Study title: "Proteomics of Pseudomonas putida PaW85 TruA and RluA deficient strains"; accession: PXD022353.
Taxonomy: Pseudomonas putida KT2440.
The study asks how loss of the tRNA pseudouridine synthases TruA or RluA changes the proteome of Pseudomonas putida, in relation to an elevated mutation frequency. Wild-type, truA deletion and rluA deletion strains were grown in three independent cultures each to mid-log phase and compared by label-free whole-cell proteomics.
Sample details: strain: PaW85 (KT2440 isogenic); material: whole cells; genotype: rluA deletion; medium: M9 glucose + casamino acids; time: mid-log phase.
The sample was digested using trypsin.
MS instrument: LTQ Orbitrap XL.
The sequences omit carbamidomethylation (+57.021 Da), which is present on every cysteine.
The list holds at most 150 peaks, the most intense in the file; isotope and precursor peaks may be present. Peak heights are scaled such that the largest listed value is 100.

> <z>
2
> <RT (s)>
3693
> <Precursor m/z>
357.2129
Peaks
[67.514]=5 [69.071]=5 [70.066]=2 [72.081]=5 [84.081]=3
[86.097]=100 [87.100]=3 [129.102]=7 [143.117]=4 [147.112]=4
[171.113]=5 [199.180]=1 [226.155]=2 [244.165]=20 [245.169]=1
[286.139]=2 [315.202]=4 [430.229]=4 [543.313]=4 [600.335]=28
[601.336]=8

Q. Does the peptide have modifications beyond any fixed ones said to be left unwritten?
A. No modification to report.

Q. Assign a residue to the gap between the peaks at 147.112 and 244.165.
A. Measured gap 97.053 versus residue mass 97.053: a match to proline (P).

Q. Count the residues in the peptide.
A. A total of 7 residues.

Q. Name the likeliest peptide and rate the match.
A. {"IGIDAPK": "99%"}

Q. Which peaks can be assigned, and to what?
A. y1 147.112 | y2 244.165 | y3 315.202 | y4 430.229 | y5 543.313 | y6 600.335 | b2 171.113 | y1-H2O 129.102 | y2-H2O 226.155 | a2 143.117 | int GID 286.139 | imm P 70.066 | imm K-NH3 84.081 | imm L/I 86.097 | imm L/I iso1 87.100 | y2 iso1 245.169 | y6 iso1 601.336

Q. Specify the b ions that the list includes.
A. b2.

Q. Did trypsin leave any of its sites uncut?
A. None were missed.